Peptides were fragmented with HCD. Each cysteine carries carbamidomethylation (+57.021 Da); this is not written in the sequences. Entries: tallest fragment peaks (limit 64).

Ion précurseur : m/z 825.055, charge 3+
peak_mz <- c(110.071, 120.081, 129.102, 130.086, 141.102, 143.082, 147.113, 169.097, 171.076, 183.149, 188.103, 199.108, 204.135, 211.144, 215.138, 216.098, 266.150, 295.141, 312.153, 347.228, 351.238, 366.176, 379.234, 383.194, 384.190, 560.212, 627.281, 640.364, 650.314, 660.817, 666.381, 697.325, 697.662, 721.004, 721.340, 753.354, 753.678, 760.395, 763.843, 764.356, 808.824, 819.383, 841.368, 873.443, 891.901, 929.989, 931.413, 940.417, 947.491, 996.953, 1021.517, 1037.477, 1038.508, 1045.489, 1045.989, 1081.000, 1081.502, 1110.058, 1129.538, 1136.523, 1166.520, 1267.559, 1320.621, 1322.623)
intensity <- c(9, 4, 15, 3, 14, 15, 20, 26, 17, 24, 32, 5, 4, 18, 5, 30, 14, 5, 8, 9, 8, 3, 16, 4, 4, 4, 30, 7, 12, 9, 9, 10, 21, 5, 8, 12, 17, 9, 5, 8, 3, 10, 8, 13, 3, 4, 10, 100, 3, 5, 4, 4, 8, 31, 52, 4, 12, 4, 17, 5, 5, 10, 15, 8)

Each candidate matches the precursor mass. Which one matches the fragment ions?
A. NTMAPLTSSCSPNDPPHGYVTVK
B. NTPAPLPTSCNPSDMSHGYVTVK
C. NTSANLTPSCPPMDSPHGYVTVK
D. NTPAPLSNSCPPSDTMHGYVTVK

B.

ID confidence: 99%
Explained peaks: imm. H at 110.071; y1-H2O at 129.102; y1-NH3 at 130.086; int. PA-CO at 141.102; y1 at 147.113; int. PA at 169.097; int. PL-CO at 183.149; a2 at 188.103; int. TP at 199.108; int. PL at 211.144; y4-NH3++ at 215.138; b2 at 216.098; int. PAP at 266.150; b3-H2O at 295.141; y3 at 347.228; b4-H2O at 366.176; int. PAPL at 379.234; b4 at 384.190; int. PTSCN at 560.212; y12++ at 660.817; y6 at 666.381; y20+++ at 721.004; y20+++ 13C at 721.340; y21+++ at 753.354; parent-NH3+++ at 819.383; y15++ at 841.368; y8-NH3 at 873.443; y16++ at 891.901; y17-H2O++ at 931.413; y17++ at 940.417; y18++ at 996.953; y9 at 1021.517; y19++ at 1045.489; y19++ 13C at 1045.989; y20++ at 1081.000; y21++ at 1129.538; y10 at 1136.523; y12 at 1320.621